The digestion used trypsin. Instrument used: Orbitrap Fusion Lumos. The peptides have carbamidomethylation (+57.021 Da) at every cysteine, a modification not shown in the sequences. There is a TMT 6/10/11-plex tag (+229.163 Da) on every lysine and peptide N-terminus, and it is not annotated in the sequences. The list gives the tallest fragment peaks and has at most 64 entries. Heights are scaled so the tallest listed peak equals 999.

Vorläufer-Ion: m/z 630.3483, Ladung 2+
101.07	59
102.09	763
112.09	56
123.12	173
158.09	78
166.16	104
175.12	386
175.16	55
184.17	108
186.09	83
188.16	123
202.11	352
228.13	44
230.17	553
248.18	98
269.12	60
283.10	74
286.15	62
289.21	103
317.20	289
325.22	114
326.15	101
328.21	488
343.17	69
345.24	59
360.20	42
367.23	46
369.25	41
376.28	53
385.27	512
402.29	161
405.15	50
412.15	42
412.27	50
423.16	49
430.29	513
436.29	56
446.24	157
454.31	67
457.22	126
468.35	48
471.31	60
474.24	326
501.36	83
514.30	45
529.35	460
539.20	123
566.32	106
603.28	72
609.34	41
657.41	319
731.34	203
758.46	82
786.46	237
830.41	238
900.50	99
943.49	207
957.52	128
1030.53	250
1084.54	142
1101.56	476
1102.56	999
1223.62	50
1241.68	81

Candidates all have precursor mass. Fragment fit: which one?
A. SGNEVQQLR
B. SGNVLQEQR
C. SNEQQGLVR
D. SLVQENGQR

D, that is, SLVQENGQR. Number of matched b and y ions: 3 for A, 4 for B, 3 for C and 14 for D.

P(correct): 0.99
Annotated peaks: 175.12: y1, 360.20: y3, 474.24: y4, 603.28: y5, 731.34: y6, 830.41: y7, 943.49: y8, 317.20: b1, 430.29: b2, 529.35: b3, 657.41: b4, 786.46: b5, 900.50: b6, 957.52: b7, 158.09: y1-NH3, 286.15: y2-NH3, 343.17: y3-NH3, 457.22: y4-NH3, 412.27: b2-H2O, 289.21: a1, 402.29: a2, 501.36: a3, 758.46: a5, 101.07: imm. Q, 112.09: imm. R-NH3, 230.17: intact tag